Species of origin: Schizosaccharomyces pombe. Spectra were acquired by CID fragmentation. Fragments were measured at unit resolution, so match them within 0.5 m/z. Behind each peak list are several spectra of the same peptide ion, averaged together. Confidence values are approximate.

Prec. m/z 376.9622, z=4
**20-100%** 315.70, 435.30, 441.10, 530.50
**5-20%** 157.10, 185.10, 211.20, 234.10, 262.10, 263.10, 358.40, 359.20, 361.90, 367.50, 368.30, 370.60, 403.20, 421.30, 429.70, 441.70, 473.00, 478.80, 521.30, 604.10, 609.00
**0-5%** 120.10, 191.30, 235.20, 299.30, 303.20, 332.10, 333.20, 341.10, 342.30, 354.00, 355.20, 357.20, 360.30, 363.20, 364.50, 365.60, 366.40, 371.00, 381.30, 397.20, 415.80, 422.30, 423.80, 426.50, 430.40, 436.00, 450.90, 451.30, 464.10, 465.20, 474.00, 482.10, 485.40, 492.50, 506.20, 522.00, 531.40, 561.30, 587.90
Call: ALNFDTHIVIPHK, probability 0.99
Matched intensity: 43%; Bonds covered: 5 of 12; Protein's organism: Schizosaccharomyces pombe; Residues the ladder does not order: A1-L2, T6-I10, P11-K13
Marked peaks: 381.30 = y3 +PHK; 315.70 = y8+++; 530.50 = y9++ +D; 403.20 = y10+++ +F; 441.10 = y11+++ +N; 185.10 = b2 +AL; 561.30 = b5 +NFD; 157.10 = a2